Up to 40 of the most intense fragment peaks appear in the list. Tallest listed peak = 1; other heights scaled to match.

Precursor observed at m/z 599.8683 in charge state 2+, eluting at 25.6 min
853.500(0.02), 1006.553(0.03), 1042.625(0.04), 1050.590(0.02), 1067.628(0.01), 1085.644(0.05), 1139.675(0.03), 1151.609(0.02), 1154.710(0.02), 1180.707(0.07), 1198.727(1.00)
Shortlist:
1. RPKTVRDTLL (strong, 90%)
Chemical formula: C52H95N17O15 | Precursor error: +2.2 ppm | Matched intensity: 84% | Bonds covered: 3 of 9 | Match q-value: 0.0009 | Protein: Interferon regulatory factor 2-binding protein 2 (IRF2BP2, Q7Z5L9) | Protein's organism: Homo sapiens | Observed mass: 1197.722 Da | Order not shown by the fragments: P2-D7, T8-L9
Peak labels: 853.50 (b7), 1042.63 (y9), 1050.59 (b9-NH3), 1067.63 (b9), 1198.73 (precursor)

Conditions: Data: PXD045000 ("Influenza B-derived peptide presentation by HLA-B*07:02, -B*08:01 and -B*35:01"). The sample is from Homo sapiens. Undigested sample; no protease applied. Instrument used: Q Exactive.